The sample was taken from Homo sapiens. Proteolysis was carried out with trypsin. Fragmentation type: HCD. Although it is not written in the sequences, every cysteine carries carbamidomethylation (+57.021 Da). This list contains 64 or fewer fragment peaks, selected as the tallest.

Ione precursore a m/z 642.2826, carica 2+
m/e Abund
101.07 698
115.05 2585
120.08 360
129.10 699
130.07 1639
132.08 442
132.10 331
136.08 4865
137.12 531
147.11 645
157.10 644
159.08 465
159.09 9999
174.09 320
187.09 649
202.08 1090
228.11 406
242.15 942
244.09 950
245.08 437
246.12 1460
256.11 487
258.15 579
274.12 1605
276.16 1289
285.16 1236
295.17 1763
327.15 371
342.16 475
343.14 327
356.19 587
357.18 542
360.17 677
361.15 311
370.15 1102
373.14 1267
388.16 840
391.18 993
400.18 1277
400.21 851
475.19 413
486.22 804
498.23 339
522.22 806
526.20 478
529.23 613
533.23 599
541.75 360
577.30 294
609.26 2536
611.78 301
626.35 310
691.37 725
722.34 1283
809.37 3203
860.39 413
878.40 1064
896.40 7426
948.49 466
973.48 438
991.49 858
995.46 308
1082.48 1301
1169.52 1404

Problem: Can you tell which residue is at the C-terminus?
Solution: K, lysine.

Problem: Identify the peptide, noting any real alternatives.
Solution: [+43.0058]-ASWSSLSMDEK
Probability correct: 99%

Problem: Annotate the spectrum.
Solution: 115.05 b1, 129.10 y1-H2O, 147.11 y1, 159.09 immonium W, 174.09 a2, 202.08 b2, 245.08 int DE, 246.12 int SW-CO, 256.11 int SW-H2O, 258.15 y2-H2O, 274.12 int SW, 276.16 y2, 343.14 int SWS-H2O, 360.17 a3, 361.15 int SWS, 370.15 b3-H2O, 388.16 b3, 391.18 y3, 475.19 b4, 522.22 y4, 533.23 y9-NH3²⁺, 541.75 y9²⁺, 609.26 y5, 722.34 y6, 809.37 y7, 896.40 y8, 1082.48 y9, 1169.52 y10